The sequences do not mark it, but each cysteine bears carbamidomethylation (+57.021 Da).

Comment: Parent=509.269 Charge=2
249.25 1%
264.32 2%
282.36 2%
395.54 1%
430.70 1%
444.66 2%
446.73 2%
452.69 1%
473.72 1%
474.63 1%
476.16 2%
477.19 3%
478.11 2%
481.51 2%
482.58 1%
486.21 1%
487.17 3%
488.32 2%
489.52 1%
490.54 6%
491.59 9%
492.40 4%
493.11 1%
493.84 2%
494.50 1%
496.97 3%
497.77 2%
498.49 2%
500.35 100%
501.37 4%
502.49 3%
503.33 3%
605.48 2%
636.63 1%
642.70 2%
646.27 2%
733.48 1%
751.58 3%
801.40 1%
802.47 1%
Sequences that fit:
1) EHDQLIEK[Label:13C(6)] (0.98)
Modifications: a heavy SILAC label on K8
Chemical formula: C37[13C]6H70N12O16
Backbone bonds with an ion: 2 of 7
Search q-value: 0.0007
Source protein: Exportin-1 (XPO1, O14980)
Observed mass: 1016.523 Da
Fragment annotation:
y7++: 444.66
p-H2O++: 500.35
y6: 751.58

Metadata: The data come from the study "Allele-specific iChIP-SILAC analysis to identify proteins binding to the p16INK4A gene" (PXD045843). Species sampled: Homo sapiens. Sample details: strain: HCT116; material: cells; treatment: anti-FLAG immunoprecipitation (iChIP of p16INK4A locus). The peptides result from digestion with trypsin. Setup: LTQ Orbitrap Velos, CID. The fragment scans are low resolution (about ±0.5 m/z).